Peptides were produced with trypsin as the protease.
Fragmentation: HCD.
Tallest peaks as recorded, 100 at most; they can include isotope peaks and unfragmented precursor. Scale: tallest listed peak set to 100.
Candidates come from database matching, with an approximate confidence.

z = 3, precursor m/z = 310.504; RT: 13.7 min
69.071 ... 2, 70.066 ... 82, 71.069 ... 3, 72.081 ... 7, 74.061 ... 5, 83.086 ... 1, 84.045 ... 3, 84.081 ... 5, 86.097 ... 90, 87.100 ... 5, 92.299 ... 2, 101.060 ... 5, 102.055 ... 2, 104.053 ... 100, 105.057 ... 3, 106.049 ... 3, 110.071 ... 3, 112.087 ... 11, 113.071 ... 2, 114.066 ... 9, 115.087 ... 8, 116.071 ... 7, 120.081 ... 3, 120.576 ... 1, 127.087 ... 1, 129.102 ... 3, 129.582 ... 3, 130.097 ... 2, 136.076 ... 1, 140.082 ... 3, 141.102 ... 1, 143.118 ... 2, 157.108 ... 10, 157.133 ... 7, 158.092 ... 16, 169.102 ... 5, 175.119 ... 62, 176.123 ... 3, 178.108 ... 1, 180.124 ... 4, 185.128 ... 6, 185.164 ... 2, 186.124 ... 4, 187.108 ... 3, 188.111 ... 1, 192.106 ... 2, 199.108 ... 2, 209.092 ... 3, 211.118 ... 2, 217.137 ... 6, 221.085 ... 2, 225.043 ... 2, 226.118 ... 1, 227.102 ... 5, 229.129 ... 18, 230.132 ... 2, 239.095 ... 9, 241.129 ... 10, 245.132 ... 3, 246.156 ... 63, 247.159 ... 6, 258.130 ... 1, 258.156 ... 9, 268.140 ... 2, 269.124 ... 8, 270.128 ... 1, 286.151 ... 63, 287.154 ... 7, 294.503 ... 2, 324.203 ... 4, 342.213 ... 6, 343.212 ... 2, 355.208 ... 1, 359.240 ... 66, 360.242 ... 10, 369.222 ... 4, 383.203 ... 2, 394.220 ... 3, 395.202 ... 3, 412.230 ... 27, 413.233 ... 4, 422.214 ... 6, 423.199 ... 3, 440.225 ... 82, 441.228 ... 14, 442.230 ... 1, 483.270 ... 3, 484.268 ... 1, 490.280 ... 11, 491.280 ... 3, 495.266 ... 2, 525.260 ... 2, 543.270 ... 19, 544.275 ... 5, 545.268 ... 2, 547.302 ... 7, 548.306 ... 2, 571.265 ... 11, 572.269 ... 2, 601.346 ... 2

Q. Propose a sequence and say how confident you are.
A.
#1 REPGMLAR, very high

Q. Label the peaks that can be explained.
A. 70.066 imm. P; 71.069 imm. P iso1; 84.045 imm. E-H2O; 86.097 imm. L/I; 87.100 imm. L/I iso1; 102.055 imm. E; 104.053 imm. M; 105.057 imm. M iso1; 112.087 imm. R-NH3; 157.108 y1-H2O; 157.133 internal LA-CO; 158.092 y1-NH3; 175.119 y1; 176.123 y1 iso1; 180.124 y3^2+; 185.128 internal LA; 192.106 b3^2+; 199.108 internal EP-CO; 209.092 internal EP-H2O; 217.137 internal ML-CO; 227.102 internal EP; 229.129 y2-NH3; 230.132 y2-NH3 iso1; 245.132 internal ML; 246.156 y2; 247.159 y2 iso1; 258.156 a2; 268.140 b2-H2O; 269.124 b2-NH3; 270.128 b2-NH3 iso1; 286.151 b2; 287.154 b2 iso1; 342.213 y3-NH3; 355.208 a3; 359.240 y3; 360.242 y3 iso1; 383.203 b3; 412.230 a4; 413.233 a4 iso1; 422.214 b4-H2O; 423.199 b4-NH3; 440.225 b4; 441.228 b4 iso1; 442.230 b4 iso2; 490.280 y4; 491.280 y4 iso1; 543.270 a5; 544.275 a5 iso1; 547.302 y5; 548.306 y5 iso1; 571.265 b5; 572.269 b5 iso1

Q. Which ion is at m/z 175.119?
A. Identity of m/z 175.119: y1 - the last residue (R), charge 1+.